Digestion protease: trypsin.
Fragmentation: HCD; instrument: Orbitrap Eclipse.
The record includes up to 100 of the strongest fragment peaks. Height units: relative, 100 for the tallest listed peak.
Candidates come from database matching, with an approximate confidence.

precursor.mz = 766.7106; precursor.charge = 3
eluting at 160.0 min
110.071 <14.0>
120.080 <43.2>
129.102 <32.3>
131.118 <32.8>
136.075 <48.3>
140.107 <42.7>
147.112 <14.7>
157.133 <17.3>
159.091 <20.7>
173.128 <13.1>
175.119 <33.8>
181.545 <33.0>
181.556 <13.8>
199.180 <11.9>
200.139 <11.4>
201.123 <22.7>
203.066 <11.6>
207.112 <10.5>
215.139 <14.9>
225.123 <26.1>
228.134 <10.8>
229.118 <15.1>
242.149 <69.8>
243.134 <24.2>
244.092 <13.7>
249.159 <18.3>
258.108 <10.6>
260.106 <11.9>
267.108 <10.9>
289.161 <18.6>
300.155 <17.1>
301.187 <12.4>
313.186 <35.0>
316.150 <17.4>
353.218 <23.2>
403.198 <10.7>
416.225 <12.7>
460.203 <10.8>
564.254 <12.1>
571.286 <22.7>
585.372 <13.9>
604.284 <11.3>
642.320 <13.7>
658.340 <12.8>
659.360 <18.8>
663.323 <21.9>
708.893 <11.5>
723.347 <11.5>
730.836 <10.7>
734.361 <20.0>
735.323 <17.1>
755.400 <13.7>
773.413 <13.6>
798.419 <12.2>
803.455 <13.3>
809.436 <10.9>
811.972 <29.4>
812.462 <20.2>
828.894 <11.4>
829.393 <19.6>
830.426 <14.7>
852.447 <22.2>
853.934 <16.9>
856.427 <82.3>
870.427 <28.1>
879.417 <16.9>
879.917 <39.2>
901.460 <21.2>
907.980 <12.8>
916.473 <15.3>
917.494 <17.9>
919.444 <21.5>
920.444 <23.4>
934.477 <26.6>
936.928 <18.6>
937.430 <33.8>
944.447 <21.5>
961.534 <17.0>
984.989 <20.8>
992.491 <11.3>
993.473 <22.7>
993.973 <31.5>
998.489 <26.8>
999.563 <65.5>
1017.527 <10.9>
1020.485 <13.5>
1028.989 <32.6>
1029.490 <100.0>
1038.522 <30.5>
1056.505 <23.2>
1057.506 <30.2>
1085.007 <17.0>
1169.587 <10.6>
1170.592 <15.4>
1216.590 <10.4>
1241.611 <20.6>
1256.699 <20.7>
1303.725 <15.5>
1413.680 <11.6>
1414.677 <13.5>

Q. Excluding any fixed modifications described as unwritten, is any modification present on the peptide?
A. Yes. To report: carbamidomethylation on K13.

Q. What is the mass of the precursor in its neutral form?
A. 2297.110 Da, obtained as 3 × (m/z − 1.00728).

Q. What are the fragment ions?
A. {"175.119": "y1 +R", "289.161": "y2 +N", "604.284": "y4 +WE", "735.323": "y5 +M", "920.444": "y6 +K[Carbamidomethyl]", "1057.506": "y7 +H", "1170.592": "y8 +L", "1413.680": "y10 +NE", "828.894": "y12++ +GW", "879.417": "y13++ +T", "936.928": "y14++ +D", "993.473": "y15++ +L", "1028.989": "y16++ +A", "242.149": "b2 +LQ", "313.186": "b3 +A", "1241.611": "b11", "1020.485": "y16-NH3++", "225.123": "b2-NH3", "300.155": "ALD internal", "110.071": "imm. H", "159.091": "imm. W", "829.393": "y12++ iso1", "937.430": "y14++ iso1", "993.973": "y15++ iso1", "1414.677": "y10 iso1"}

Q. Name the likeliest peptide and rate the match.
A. LQALDTGWNELHK[Carbamidomethyl]MWENR (confidence 90%)

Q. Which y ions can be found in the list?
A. y1, y2, y4, y5, y6, y7, y8, y10, y12, y13, y14, y15 and y16.